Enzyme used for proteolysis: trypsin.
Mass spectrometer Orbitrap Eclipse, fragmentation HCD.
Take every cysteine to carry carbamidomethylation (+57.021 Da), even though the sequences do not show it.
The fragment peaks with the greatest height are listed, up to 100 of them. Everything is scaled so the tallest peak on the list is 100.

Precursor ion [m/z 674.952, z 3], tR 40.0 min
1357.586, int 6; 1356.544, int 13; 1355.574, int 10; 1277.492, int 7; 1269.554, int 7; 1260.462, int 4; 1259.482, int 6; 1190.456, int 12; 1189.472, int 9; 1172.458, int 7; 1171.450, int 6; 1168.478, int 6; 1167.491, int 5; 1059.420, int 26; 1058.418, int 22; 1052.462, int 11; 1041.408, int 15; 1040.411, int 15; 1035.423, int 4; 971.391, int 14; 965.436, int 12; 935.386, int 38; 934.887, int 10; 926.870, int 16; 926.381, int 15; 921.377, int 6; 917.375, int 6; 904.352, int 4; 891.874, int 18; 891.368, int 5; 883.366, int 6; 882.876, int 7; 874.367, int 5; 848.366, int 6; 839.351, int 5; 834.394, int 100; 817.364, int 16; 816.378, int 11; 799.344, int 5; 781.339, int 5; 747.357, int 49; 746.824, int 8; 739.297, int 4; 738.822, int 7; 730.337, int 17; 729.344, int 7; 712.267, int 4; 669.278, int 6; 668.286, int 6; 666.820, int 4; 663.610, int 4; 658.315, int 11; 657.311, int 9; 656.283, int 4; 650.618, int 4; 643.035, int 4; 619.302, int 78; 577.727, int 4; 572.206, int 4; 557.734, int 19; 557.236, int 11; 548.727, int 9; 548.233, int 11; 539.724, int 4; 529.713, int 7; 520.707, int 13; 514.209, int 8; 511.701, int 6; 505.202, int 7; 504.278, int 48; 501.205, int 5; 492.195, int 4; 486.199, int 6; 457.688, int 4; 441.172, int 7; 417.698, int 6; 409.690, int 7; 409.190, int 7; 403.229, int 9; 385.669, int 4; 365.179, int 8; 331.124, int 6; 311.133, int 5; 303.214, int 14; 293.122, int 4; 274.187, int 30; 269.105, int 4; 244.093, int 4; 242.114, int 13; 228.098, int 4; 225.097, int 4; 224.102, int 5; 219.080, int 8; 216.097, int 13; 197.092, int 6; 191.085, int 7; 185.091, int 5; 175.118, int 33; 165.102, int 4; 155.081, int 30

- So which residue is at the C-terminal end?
  Arginine, R.

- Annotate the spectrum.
  m/z 175.12: y1
m/z 274.19: y2
m/z 403.23: y3
m/z 504.28: y4
m/z 619.30: y5
m/z 747.36: y6
m/z 834.39: y7
m/z 417.70: y7^2
m/z 965.44: y8
m/z 1052.46: y9
m/z 1167.49: y10
m/z 1355.57: y12
m/z 746.82: y13^2
m/z 891.37: y16^2
m/z 934.89: y17^2
m/z 155.08: b2
m/z 242.11: b3
m/z 668.29: b7
m/z 971.39: b10
m/z 486.20: b10^2
m/z 1058.42: b11
m/z 529.71: b11^2
m/z 1189.47: b12
m/z 729.34: y6-18
m/z 730.34: y6-17
m/z 365.18: y6-18^2
m/z 816.38: y7-18
m/z 817.36: y7-17
m/z 409.19: y7-17^2
m/z 839.35: y15-17^2
m/z 926.38: y17-17^2
m/z 224.10: b3-18
m/z 311.13: b4-18
m/z 1040.41: b11-18
m/z 520.71: b11-18^2
m/z 1171.45: b12-18
m/z 669.28: parent-17^3
m/z 185.09: internal-PS
m/z 191.09: internal-SM-28
m/z 216.10: internal-SQ
m/z 219.08: internal-SM
m/z 225.10: internal-HS
m/z 244.09: internal-QD
m/z 269.11: internal-MH
m/z 331.12: internal-SQD
m/z 441.17: internal-HSTD
m/z 409.69: y7-17^2 M+1
m/z 1041.41: b11-18 M+1
m/z 1059.42: b11 M+1
m/z 1172.46: b12-18 M+1

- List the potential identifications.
  * GPSSAMHSTDSMSQDTEVR - confident

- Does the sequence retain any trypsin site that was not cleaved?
  There are none.

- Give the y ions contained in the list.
  y1, y2, y3, y4, y5, y6, y7, y8, y9, y10, y12, y13, y16 and y17.